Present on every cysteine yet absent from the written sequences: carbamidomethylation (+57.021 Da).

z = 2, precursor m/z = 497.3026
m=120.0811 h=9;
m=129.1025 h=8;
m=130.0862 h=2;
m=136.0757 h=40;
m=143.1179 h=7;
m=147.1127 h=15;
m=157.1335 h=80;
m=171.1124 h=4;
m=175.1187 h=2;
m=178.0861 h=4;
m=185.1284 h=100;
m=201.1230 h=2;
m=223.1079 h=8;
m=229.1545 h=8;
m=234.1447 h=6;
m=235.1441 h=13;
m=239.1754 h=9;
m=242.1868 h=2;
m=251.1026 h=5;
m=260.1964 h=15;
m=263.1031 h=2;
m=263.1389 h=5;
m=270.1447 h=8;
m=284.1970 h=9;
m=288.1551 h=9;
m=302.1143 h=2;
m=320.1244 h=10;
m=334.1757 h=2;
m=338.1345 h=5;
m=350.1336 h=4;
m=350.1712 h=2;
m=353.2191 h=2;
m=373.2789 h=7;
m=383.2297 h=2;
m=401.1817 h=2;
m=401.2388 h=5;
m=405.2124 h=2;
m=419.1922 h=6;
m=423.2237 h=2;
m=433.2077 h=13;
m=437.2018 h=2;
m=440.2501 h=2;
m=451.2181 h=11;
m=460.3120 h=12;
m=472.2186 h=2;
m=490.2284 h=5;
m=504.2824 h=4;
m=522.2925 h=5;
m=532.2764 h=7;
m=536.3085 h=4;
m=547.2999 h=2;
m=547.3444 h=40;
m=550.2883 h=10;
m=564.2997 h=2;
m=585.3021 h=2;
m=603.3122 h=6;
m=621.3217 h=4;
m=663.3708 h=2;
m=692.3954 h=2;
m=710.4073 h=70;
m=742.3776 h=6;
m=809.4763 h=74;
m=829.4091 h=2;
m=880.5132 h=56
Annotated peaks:
mz,ion
147.11,y1 +K
260.20,y2 +I
373.28,y3 +L
460.31,y4 +S
547.34,y5 +S
710.41,y6 +Y
809.48,y7 +V
880.51,y8 +A
185.13,b2 +IA
284.20,b3 +V
621.32,b6 +YSS
129.10,y1-H2O
130.09,y1-NH3
242.19,y2-H2O
692.40,y6-H2O
603.31,b6-H2O
157.13,a2
143.12,internal AV-CO
171.11,internal AV
201.12,internal SL
223.11,internal YS-CO
235.14,internal VY-CO
251.10,internal YS
263.14,internal VY
270.14,internal SSL-H2O
288.16,internal SSL
320.12,internal YSS-H2O
334.18,internal AVY
338.13,internal YSS
350.17,internal VYS
401.24,internal SSLI
437.20,internal VYSS
451.22,internal YSSL
136.08,immonium Y
Match: IAVYSSLIK
Probability correct: 0.99
Modified residues: none
Monoisotopic mass: 992.5906 Da
Error: +0.0 ppm
Intensity explained: 83%
Measured neutral mass: 992.591 Da

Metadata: Proteolysis was carried out with trypsin. The instrument used was Q Exactive HF.